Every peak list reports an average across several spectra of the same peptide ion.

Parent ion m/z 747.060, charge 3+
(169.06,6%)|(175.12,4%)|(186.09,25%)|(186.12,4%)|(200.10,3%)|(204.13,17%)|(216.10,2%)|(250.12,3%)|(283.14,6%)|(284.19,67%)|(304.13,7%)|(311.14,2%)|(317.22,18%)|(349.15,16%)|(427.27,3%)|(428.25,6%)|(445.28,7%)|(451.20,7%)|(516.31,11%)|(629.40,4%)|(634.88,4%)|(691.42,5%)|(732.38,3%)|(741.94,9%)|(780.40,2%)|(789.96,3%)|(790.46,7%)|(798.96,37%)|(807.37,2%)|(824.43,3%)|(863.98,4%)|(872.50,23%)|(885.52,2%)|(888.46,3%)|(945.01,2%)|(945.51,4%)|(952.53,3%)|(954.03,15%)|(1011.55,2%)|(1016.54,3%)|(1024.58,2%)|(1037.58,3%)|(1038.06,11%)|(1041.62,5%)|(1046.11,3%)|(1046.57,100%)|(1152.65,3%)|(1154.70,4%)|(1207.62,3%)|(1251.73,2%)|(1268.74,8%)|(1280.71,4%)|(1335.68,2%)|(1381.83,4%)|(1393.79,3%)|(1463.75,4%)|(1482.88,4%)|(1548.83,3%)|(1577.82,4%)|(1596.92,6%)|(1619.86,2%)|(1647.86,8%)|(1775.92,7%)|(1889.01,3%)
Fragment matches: 204.13 y2, 317.22 y3, 445.28 y4, 516.31 y5, 629.40 y6, 885.52 y8, 1041.62 y9, 1154.70 y10, 1268.74 y11, 634.88 y11++, 1381.83 y12, 691.42 y12++, 1482.88 y13, 741.94 y13++, 1596.92 y14, 798.96 y14++, 872.50 y15++, 954.03 y16++, 1046.57 y18++, 186.12 y2-H2O, 427.27 y4-H2O, 428.25 y4-NH3, 789.96 y14-H2O++, 790.46 y14-NH3++, 863.98 y15-NH3++, 945.51 y16-NH3++, 186.09 internal AN, 200.10 internal AQ, 216.10 internal NT, 283.14 internal YF-CO, 311.14 internal YF, 349.15 internal ANY
Top candidate: M[Oxidation]ANYFNTLNLRQQLAQLGK 99%
Molecular formula: C98H159N29O29S
Calculated monoisotopic mass: 2238.1579 Da
Bonds covered: 15 of 18
Order taken from the database: A2-N3, G18-K19

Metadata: This one is from Escherichia coli. Fragment ions were generated by HCD.